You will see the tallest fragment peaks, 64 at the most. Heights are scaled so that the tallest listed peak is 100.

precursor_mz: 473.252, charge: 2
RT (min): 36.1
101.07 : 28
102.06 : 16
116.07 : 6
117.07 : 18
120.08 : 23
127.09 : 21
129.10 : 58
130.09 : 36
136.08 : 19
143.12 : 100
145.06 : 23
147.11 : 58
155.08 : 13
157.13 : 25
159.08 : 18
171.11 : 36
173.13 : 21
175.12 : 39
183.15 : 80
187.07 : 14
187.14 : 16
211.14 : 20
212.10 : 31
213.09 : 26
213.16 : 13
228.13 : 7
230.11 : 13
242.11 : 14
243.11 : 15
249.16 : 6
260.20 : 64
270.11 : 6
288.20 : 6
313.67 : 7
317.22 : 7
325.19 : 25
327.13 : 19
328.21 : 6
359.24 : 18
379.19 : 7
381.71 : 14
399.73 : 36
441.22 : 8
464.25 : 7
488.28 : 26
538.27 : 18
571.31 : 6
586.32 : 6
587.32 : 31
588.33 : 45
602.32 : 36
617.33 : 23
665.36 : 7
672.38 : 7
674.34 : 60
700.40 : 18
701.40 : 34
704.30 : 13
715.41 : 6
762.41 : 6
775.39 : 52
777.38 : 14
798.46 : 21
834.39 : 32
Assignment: GLTGEEAIR
P(correct): 0.99
Modifications: none
Chemical formula: C39H68N12O15
Intensity explained: 26%
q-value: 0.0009
Protein match: Plasma membrane ATPase (D9Q98_007739, A0A9D4THE2)
Location: 39-47
Organism: Chlorella vulgaris
Measured neutral mass: 944.489 Da
Residues whose order the peaks leave open: G1-L2
Ions assigned: 143.12 -> a2, 674.34 -> y6, 775.39 -> y7, 175.12 -> y1, 171.11 -> b2, 488.28 -> y4, 617.33 -> y5, 359.24 -> y3, 102.06 -> immonium E, 464.25 -> p-H2O++, 379.19 -> y7-H2O++, 288.20 -> y2

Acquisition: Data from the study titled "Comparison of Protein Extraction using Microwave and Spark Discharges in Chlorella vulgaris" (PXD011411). The analysed material came from Chlorella vulgaris. Sample conditions: material: whole cells; treatment: spark discharge; extract: pellet; time: directly processed. The protein sample was treated with trypsin for digestion. Fragment spectra were generated by HCD and measured on Q Exactive.